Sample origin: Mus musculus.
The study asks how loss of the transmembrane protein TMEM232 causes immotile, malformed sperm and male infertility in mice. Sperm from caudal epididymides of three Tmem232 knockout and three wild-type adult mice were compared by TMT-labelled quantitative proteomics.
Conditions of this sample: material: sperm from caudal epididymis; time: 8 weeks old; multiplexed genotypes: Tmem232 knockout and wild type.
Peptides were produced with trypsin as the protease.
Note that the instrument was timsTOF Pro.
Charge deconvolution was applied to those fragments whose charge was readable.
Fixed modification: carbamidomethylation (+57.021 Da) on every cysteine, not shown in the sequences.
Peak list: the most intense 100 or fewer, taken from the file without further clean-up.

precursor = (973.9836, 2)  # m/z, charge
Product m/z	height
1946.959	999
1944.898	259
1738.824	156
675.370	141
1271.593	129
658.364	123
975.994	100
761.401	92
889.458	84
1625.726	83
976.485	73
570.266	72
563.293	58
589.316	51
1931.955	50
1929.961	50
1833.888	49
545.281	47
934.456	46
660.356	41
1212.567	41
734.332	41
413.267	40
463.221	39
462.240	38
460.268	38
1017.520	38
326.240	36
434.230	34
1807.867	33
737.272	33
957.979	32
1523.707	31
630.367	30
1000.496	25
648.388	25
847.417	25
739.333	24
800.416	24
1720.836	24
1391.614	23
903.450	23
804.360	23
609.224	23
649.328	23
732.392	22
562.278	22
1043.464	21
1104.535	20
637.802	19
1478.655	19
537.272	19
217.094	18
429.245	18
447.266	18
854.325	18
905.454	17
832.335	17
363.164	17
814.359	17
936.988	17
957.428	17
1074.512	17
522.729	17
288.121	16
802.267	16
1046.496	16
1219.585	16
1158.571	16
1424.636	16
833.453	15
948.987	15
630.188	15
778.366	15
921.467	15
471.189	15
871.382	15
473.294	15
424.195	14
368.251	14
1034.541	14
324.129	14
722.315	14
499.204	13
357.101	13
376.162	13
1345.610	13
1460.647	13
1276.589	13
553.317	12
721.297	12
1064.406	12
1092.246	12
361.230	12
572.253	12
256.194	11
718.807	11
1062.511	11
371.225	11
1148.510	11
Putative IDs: {"(+26)-IHGQTIPSDGDIFTYTR": "40%", "other": "60%"}
Observed mass: 1945.953 Da
Marked peaks:
462.240	b4
545.281	b5-H2O
563.293	b5
658.364	b6-H2O
800.416	y6
1271.593	y11
1807.867	y16
1946.959	p